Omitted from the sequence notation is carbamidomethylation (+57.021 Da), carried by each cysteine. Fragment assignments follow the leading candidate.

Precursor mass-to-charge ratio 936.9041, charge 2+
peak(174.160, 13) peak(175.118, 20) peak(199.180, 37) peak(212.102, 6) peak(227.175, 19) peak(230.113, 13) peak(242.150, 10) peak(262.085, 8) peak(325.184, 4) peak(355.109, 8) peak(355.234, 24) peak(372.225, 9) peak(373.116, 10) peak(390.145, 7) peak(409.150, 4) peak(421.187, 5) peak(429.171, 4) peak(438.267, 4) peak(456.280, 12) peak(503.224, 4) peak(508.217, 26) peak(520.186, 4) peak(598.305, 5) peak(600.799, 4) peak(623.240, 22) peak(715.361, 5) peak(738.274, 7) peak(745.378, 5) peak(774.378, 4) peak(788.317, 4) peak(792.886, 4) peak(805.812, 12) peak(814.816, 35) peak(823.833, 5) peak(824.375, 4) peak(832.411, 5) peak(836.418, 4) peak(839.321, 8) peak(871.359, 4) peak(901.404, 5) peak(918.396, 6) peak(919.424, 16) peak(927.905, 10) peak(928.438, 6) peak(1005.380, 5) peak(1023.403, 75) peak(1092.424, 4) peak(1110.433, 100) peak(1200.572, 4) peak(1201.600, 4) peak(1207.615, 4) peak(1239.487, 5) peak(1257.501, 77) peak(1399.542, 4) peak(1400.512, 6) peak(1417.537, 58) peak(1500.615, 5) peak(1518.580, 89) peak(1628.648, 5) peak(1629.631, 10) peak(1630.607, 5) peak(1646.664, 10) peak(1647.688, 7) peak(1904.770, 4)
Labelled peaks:
175.118,y1+ +R
421.187,y3+ +MD
508.217,y4+ +S
623.240,y5+ +D
738.274,y6+ +D
839.321,y7+ +T
1023.403,y9+ +SP
1110.433,y10+ +S
1257.501,y11+ +F
1417.537,y12+ +C
1518.580,y13+ +T
823.833,y14++ +Q
227.175,b2+ +LL
355.234,b3+ +Q
456.280,b4+ +T
1005.380,y9-H2O+
1092.424,y10-H2O+
1239.487,y11-H2O+
1399.542,y12-H2O+
1400.512,y12-NH3+
1628.648,y14-H2O+
1629.631,y14-NH3+
814.816,y14-H2O++
871.359,y15-H2O++
438.267,b4-H2O+
598.305,b5-H2O+
745.378,b6-H2O+
832.411,b7-H2O+
919.424,b8-H2O+
199.180,a2+
927.905,p-H2O++
212.102,int QT-H2O
230.113,int QT
242.150,int LQ
262.085,int TC
390.145,int QTC
409.150,int TCF
Possible sequences:
1. LLQTCFSSPTDDSMDR | 99%
Mass error: -5.0 ppm
Share of listed intensity explained: 83%
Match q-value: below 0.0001
Source protein: Hsp70-binding protein 1 (LOC113837251, A0A3L7H5B7)
Residues: 342-357
Species: Cricetulus griseus
Measured neutral mass: 1871.794 Da
Residues the ladder does not order: S8-P9, M14-D15

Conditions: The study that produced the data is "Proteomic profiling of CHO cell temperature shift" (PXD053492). Derived from Cricetulus griseus. The sample: strain: CHO-K1 (monoclonal antibody producing); material: cells; medium: SFM-II; treatment: 37 °C (no shift). Protein digestion was performed with trypsin. Recorded with HCD fragmentation (instrument: Orbitrap Eclipse).